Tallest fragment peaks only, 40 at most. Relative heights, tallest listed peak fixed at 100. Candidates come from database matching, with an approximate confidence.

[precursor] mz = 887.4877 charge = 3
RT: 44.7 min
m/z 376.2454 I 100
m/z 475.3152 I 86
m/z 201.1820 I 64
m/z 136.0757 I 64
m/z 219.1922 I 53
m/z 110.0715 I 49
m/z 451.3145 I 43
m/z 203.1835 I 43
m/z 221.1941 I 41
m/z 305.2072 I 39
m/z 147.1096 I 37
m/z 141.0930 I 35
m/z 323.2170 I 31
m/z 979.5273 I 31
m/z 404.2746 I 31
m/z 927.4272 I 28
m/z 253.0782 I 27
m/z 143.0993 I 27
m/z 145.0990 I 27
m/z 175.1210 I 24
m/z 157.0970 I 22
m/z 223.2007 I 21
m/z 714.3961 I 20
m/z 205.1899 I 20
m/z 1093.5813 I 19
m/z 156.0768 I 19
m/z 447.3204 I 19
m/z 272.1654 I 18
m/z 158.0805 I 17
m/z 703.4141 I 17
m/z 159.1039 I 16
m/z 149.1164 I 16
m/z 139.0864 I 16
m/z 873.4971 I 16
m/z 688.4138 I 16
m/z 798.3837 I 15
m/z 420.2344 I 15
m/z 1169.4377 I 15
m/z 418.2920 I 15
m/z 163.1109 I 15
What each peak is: y1 +R = 175.12, y14++ = 873.50, y16++ +PD = 979.53, y18++ +PM = 1093.58, b1 +[iTRAQ8plex]-A = 376.25, b2 +V = 475.32, b4 +PM = 703.41, a2 = 447.32
Suggested sequence: [iTRAQ8plex]-AVPMPDGLADDIEAGK[iTRAQ8plex]VTPR - 0.90
Chemical formula: C102[13C]14H194N30[15N]2O36S
Theoretical neutral mass: 2659.4465 Da
Precursor mass error: -1.9 ppm
Cleavages seen: 5 of 19
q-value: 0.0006
Measured neutral mass: 2659.441 Da
Order not shown by the fragments: P3-M4, P5-D6, G7-P19

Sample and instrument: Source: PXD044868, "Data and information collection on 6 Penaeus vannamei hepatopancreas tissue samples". Sample from Penaeus vannamei. Experimental condition: material: hepatopancreas; treatment: white spot syndrome virus infection; time: 12 h post infection. enzyme=trypsin. Instrument used: Q Exactive HF.